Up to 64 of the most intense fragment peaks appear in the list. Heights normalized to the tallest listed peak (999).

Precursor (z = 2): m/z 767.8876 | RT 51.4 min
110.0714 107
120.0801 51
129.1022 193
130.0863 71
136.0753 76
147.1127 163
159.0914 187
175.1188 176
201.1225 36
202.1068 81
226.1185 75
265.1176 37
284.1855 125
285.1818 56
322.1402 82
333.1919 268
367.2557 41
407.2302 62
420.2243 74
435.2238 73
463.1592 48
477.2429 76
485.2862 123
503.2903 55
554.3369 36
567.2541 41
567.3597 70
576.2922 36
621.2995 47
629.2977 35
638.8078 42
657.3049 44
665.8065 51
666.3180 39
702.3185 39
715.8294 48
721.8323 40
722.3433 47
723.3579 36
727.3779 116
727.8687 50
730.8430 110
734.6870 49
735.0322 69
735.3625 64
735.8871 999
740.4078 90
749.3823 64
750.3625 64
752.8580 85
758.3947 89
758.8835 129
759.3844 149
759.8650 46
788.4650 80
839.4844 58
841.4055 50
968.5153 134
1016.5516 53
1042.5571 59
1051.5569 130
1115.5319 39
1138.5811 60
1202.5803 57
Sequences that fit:
* RNVLAGEVEM[Oxidation]SWK (secure)
PTMs: oxidation on M10
Chemical formula: C66H107N19O21S
Share of listed intensity explained: 49%
Backbone bonds with an ion: 7 of 12
Measured neutral mass: 1533.761 Da
Fragment annotation:
- 147.11: y1
- 333.19: y2
- 420.22: y3
- 567.25: y4
- 554.34: b5
- 740.41: b7
- 839.48: b8
- 968.52: b9
- 1115.53: b10
- 1202.58: b11
- 129.10: y1-H2O
- 130.09: y1-NH3
- 1051.56: b10-CH4SO
- 1138.58: b11-CH4SO
- 735.89: parent-CH4SO++
- 758.88: parent-H2O++
- 759.38: parent-NH3++
- 159.09: imm. W

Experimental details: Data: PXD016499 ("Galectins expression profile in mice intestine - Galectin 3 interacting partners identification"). This sample is of Mus musculus origin. Conditions of this sample: strain: C57BL/6; material: jejunum enterocytes. enzyme=trypsin. Precursor fragmentation: HCD.